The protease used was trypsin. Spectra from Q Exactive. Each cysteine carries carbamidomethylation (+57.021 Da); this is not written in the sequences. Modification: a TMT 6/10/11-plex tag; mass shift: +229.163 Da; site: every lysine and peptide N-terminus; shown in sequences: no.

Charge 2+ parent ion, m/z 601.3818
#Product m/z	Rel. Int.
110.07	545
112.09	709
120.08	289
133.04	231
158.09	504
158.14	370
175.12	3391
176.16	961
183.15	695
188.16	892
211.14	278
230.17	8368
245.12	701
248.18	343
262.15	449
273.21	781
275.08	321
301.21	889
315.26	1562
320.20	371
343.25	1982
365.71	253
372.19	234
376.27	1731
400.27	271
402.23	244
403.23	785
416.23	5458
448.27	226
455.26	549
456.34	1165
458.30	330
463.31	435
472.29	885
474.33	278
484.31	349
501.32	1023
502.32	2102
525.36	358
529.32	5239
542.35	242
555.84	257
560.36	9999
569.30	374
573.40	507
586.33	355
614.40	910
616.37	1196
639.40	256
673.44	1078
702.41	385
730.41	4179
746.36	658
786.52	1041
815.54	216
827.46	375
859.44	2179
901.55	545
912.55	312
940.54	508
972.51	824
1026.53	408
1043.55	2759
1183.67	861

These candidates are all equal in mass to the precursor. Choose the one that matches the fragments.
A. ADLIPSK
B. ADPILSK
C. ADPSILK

Result: A, ADLIPSK. Ion types: b and y; matched: 9 for A, 6 for B and 5 for C.

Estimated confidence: 99%
Fragment ions:
230.17  tag ion
273.21  a1
301.21  b1
376.27  y1
416.23  b2
463.31  y2
501.32  a3
529.32  b3
542.35  y3-H2O
560.36  y3
673.44  y4
786.52  y5
901.55  y6